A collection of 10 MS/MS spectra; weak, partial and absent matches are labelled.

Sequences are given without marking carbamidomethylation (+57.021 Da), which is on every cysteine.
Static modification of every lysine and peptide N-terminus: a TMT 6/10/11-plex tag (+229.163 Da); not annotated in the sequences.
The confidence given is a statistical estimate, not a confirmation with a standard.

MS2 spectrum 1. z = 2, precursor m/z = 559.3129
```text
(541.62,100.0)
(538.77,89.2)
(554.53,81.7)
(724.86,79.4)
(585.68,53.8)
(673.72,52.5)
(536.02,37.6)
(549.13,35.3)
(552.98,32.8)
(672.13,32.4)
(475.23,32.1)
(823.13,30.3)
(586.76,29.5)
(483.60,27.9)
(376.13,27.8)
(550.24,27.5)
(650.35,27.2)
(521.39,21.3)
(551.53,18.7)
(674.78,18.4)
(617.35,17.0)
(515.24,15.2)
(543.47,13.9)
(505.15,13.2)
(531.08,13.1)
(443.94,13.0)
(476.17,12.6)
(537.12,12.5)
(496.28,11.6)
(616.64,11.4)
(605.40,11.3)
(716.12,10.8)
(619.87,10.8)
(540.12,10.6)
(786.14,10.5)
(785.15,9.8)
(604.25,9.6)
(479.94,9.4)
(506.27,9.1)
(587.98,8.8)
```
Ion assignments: nothing assigned
What it could be: no confident match

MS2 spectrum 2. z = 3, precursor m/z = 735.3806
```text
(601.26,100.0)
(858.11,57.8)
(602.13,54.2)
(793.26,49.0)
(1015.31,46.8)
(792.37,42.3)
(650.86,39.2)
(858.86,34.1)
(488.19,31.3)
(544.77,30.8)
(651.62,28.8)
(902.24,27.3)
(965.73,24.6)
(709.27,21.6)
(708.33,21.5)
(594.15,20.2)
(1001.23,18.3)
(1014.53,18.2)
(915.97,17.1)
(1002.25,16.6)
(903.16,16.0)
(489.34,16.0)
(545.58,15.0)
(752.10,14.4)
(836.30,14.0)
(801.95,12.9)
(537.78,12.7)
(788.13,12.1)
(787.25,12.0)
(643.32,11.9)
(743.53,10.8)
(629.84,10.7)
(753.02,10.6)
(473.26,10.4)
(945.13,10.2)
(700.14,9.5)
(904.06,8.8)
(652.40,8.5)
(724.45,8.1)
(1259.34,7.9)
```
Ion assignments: nothing assigned
What it could be: unassigned

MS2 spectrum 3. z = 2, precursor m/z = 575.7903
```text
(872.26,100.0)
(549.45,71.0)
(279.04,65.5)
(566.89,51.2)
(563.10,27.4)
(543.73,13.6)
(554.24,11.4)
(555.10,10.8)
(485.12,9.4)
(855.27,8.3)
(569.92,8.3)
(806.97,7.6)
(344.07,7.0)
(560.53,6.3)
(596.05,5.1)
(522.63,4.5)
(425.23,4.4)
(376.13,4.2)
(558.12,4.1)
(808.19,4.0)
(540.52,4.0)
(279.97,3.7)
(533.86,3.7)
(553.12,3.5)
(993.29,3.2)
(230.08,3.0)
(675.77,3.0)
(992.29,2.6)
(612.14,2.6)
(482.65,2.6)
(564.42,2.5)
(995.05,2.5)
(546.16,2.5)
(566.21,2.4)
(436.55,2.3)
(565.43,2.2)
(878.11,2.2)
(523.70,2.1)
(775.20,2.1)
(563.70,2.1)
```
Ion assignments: nothing assigned
What it could be: none found

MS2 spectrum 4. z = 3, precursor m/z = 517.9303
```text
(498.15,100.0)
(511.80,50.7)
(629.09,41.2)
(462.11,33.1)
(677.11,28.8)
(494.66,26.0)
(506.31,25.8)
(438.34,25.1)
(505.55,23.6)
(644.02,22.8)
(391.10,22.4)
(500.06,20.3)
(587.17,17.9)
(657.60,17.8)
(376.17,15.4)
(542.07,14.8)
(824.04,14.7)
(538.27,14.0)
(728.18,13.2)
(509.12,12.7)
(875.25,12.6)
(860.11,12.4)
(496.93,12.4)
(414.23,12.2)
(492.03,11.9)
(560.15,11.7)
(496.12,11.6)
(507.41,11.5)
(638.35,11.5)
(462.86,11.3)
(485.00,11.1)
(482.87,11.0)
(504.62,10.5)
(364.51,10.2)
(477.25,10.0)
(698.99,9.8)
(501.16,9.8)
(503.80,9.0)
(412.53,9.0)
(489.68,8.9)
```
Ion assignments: nothing assigned
What it could be: no confident match

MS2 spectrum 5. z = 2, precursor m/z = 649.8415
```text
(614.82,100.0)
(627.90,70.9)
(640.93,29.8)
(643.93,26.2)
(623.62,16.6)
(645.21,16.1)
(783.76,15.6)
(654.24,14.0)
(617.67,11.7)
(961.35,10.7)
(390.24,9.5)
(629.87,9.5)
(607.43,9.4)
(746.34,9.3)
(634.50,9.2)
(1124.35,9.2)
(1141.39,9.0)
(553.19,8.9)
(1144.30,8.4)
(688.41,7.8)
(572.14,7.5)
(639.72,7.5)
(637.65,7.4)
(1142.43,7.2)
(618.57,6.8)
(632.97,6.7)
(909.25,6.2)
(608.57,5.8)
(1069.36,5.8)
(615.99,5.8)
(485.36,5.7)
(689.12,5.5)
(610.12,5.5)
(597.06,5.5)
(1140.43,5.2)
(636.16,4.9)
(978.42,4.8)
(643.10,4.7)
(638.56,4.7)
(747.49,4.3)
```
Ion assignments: y5 at 645.21, y6 at 746.34, y7 at 909.25, b1 at 390.24, b2 at 553.19, b3 at 654.24, b6 at 961.35, b7 at 1124.35, b3-H2O at 636.16, precursor-H2O++ at 640.93, y6 iso1 at 747.49
What it could be:
- CYTPPLYR, medium, 80%
- other, very low, 20%

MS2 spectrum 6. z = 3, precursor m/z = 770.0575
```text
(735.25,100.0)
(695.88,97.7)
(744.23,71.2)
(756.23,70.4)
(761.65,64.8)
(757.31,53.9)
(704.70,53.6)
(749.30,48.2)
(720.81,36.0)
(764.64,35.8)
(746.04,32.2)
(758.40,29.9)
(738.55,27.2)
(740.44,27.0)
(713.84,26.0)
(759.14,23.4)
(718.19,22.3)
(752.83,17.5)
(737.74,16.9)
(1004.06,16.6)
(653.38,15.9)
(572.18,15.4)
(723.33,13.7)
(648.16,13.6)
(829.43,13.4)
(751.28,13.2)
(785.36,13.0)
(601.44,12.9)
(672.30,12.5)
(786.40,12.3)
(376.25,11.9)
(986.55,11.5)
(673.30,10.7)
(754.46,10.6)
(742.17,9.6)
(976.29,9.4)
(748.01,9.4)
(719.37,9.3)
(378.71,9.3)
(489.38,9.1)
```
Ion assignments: y4 at 572.18, y6 at 756.23, y6++ at 378.71, y8 at 976.29, b4 at 672.30, b5 at 785.36
What it could be:
- SEIILTCTANGYPSPHYR, low, 40%
- other, low, 60%

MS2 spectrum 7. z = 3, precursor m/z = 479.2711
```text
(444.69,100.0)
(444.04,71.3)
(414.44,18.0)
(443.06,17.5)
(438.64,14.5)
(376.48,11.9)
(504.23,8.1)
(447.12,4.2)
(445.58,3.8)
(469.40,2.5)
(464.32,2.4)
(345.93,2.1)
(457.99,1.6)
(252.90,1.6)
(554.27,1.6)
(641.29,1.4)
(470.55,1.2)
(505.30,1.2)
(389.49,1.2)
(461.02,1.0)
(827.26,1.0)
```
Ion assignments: nothing assigned
What it could be: no reliable match

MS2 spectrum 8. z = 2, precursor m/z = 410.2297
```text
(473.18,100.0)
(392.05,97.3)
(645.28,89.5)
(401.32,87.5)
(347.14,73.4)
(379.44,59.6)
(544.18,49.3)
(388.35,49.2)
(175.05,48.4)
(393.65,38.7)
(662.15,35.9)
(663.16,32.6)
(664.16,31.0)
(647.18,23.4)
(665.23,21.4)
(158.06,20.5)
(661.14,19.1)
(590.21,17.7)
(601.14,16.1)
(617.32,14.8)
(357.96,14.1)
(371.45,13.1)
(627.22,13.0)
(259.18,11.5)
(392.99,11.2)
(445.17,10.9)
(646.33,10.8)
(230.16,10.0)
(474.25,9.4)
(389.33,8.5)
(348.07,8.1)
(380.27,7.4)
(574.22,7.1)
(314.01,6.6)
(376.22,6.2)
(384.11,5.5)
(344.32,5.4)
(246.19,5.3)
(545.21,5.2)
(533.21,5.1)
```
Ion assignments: nothing assigned
What it could be: not identified

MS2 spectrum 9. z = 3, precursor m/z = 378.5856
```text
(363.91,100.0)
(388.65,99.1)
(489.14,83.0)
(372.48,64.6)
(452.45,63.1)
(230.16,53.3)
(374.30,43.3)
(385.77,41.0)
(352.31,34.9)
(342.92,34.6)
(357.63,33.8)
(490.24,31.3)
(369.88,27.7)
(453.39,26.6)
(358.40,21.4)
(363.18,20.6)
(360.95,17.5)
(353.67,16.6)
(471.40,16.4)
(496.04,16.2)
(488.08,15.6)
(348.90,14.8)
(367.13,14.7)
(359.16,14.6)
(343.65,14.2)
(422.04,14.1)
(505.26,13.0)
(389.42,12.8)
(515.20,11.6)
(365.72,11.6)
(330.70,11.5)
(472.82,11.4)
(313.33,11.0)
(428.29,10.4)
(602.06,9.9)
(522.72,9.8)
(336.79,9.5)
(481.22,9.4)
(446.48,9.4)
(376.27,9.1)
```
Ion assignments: nothing assigned
What it could be: no reliable match

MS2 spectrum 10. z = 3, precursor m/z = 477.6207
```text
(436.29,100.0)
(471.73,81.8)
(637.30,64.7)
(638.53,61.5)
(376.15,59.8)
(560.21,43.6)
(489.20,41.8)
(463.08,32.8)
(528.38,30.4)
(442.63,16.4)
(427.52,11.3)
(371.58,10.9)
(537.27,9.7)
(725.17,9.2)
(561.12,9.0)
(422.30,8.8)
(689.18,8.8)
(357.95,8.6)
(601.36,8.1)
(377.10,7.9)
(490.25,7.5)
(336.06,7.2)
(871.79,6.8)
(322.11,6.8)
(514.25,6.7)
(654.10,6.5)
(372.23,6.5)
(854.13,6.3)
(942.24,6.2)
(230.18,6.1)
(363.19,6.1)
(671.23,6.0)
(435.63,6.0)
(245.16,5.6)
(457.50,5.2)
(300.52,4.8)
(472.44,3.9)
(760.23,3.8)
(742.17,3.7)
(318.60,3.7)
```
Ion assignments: nothing assigned
What it could be: no reliable match

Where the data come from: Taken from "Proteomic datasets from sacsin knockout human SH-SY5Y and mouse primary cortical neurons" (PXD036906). The sample was taken from Mus musculus. Enzymatic digestion was performed using trypsin. Ion dissociation was performed by CID. Fragment m/z values are accurate only to about 0.5.